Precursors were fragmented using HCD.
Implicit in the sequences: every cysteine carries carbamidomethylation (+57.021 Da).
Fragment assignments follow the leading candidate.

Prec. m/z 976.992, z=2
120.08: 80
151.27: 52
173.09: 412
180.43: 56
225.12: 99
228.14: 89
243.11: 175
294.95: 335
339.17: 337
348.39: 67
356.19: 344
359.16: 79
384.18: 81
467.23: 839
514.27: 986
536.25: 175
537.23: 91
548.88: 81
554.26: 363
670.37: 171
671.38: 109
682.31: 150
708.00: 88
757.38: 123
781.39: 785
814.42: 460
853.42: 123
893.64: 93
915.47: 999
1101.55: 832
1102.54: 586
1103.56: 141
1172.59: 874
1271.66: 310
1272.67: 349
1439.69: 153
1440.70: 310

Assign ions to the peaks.
y2 at 173.09, y5 at 514.27, y6 at 670.37, y8 at 814.42, y9 at 915.47, y10 at 1101.55, y11 at 1172.59, y12 at 1271.66, b2 at 225.12, b3 at 339.17, b4 at 467.23, b5 at 554.26, b6 at 682.31, b7 at 781.39, b13 at 1439.69, b5-H2O at 536.25, b5-NH3 at 537.23, NQ internal at 243.11, LNQ internal at 356.19, immonium F at 120.08, y12 M+1 at 1272.67

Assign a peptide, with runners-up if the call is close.
#1 (pyro)-QLNQSQVAWTGSRPPFPG: 0.99

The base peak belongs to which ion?
The peak at m/z 915.47 is y9: the last 9 residues (TGSRPPFPG), charge 1+.